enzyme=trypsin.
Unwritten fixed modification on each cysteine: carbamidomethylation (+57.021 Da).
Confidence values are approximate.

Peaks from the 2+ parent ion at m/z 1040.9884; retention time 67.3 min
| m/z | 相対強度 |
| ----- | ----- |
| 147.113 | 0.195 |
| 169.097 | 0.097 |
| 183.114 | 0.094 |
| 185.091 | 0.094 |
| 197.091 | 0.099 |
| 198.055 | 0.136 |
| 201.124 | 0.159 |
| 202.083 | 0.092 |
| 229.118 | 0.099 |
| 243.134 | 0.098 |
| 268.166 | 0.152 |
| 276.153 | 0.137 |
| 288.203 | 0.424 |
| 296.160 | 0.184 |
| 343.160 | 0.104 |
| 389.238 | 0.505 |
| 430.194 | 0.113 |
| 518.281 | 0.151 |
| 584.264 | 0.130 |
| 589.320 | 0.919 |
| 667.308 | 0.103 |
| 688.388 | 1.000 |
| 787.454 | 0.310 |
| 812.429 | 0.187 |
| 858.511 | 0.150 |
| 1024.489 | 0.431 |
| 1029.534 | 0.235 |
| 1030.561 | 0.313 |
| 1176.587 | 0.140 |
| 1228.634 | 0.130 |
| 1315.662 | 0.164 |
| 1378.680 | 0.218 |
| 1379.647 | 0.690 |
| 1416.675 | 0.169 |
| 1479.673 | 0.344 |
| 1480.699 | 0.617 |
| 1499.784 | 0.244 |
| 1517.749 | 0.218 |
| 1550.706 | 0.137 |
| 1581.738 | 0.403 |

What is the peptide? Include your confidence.
DLGGSATTSDM[Oxidation]GNAVVAELEK
ID confidence: 99%

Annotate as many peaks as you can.
| m/z | ion |
|---|---|
| 147.113 | y1 |
| 201.124 | a2 |
| 202.083 | internal GGS |
| 229.118 | b2 |
| 243.134 | internal EL |
| 276.153 | y2 |
| 343.160 | b4 |
| 389.238 | y3 |
| 430.194 | b5 |
| 518.281 | y4 |
| 584.264 | b7-H2O |
| 589.320 | y5 |
| 688.388 | y6 |
| 787.454 | y7 |
| 1176.587 | y11 |
| 1479.673 | y14 |

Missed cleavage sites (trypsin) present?
None present.

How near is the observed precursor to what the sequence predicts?
Calculated m/z 1040.9888 implies an error of -0.4 ppm.